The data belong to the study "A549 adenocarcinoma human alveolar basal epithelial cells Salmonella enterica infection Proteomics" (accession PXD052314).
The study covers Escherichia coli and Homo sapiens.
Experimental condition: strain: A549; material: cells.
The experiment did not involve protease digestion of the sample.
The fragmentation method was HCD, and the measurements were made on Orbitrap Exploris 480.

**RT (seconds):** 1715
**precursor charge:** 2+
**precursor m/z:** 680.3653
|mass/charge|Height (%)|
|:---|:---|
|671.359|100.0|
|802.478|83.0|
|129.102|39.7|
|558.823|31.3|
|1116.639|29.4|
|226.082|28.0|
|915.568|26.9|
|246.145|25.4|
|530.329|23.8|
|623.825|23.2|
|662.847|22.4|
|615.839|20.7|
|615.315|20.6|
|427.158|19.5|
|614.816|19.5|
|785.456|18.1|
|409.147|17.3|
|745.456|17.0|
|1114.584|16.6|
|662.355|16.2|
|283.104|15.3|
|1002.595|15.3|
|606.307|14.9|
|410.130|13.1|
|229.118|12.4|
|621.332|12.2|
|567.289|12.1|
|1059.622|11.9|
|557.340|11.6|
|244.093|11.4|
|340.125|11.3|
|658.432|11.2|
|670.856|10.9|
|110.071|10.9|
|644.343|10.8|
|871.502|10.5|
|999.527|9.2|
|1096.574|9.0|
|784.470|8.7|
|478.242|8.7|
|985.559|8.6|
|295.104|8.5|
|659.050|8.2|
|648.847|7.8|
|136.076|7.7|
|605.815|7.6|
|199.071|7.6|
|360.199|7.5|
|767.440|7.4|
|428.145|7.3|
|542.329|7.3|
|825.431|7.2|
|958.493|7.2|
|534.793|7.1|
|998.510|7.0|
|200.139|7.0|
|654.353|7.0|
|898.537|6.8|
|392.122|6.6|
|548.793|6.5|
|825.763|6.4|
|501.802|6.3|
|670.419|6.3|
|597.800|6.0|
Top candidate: ENGGSLGSKKGVNL (prob. 99%)
Modifications: none | Elemental formula: C56H98N18O21 | Monoisotopic mass: 1358.7154 Da | Bond coverage: 12 of 13 | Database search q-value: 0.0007 | Species: Homo sapiens | Stretches of unproven order: G11-V12
Marked peaks:
226.082,b2-H2O
229.118,y2-NH3
244.093,b2
246.145,y2
283.104,b3-H2O
340.125,b4-H2O
427.158,b5-H2O
428.145,b5-NH3
501.802,y10++
530.329,y5
548.793,b12-H2O++
558.823,y12++
605.815,b13-H2O++
606.307,b13-NH3++
614.816,b13++
615.315,b13++ isotope
615.839,y13++
658.432,y6
671.359,parent-H2O++
745.456,y7
784.470,y8-H2O
785.456,y8-NH3
802.478,y8
898.537,y9-NH3
915.568,y9
958.493,b10
985.559,y10-NH3
1002.595,y10
1059.622,y11
1096.574,b12-H2O
1114.584,b12
1116.639,y12